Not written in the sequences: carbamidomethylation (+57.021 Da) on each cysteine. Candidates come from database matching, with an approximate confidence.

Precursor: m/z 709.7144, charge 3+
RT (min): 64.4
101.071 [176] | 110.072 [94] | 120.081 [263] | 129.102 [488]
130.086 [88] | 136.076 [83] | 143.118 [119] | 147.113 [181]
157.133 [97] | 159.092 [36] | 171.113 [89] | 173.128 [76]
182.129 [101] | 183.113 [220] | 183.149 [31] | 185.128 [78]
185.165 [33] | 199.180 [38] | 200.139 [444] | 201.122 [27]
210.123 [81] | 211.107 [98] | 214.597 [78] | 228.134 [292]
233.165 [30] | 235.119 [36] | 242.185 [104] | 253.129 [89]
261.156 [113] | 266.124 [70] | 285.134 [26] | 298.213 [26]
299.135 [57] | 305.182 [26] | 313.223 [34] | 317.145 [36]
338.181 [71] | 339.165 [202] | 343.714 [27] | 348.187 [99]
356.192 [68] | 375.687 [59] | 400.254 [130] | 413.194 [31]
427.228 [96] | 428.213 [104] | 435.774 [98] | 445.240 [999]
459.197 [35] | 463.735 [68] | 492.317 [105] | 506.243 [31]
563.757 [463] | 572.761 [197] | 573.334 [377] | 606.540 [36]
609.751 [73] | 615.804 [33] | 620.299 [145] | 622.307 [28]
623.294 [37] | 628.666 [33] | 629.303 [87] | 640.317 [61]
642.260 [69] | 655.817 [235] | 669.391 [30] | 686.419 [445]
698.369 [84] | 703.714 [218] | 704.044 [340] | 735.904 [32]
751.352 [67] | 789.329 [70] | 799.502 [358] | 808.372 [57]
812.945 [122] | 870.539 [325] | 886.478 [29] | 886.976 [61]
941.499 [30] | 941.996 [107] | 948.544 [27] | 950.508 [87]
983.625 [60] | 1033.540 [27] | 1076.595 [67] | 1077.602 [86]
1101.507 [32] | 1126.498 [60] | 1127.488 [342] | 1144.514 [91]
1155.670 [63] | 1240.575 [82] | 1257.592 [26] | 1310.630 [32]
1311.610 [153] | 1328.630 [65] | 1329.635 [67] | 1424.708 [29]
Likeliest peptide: QVQFHQGFGDLAILKPSNK (very high)
PTMs: none
Cleavages seen: 14 of 18
Protein match: Unconventional myosin-Ie (Myo1e, E9Q634)
Protein's organism: Mus musculus
Residues whose order the peaks leave open: Q1-V2, Q6-F8, G9-D10
Identified fragments:
- a1, 101.071
- imm. H, 110.072
- imm. F, 120.081
- y1-H2O, 129.102
- y1-NH3, 130.086
- y1, 147.113
- int. LA-CO, 157.133
- int. LA, 185.128
- a2, 200.139
- b2-H2O, 210.123
- b2-NH3, 211.107
- b2, 228.134
- int. LK, 242.185
- y2, 261.156
- int. HQ, 266.124
- int. FH, 285.134
- int. LAI, 298.213
- int. PSN, 299.135
- b3-H2O, 338.181
- b3-NH3, 339.165
- y6^2, 343.714
- y3, 348.187
- b3, 356.192
- b6-H2O^2, 375.687
- y7^2, 400.254
- int. QFH, 413.194
- y4-H2O, 427.228
- y4-NH3, 428.213
- y8^2, 435.774
- y4, 445.240
- y9^2, 492.317
- b9-H2O^2, 506.243
- b10-H2O^2, 563.757
- b10^2, 572.761
- y5, 573.334
- b11-H2O^2, 620.299
- b5-H2O, 622.307
- b5-NH3, 623.294
- b11^2, 629.303
- b5, 640.317
- b12-H2O^2, 655.817
- y6-NH3, 669.391
- y6, 686.419
- p-H2O^3, 703.714
- p-NH3^3, 704.044
- y14-NH3^2, 735.904
- b6-NH3, 751.352
- y7, 799.502
- b7-NH3, 808.372
- y15^2, 812.945
- y8, 870.539
- y16^2, 886.478
- y16^2 13C, 886.976
- y17-H2O^2, 941.499
- y17-NH3^2, 941.996
- y17^2, 950.508
- y9, 983.625
- b10-H2O, 1126.498
- b10-NH3, 1127.488
- b10, 1144.514
- y11, 1155.670
- b11-NH3, 1240.575
- b11, 1257.592
- b12-H2O, 1310.630
- b12-NH3, 1311.610
- b12, 1328.630
- b12 13C, 1329.635

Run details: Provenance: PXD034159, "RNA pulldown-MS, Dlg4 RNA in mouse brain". The sample analysed here came from Mus musculus. For digestion, trypsin was used. What were the spectra measured on? Q Exactive HF.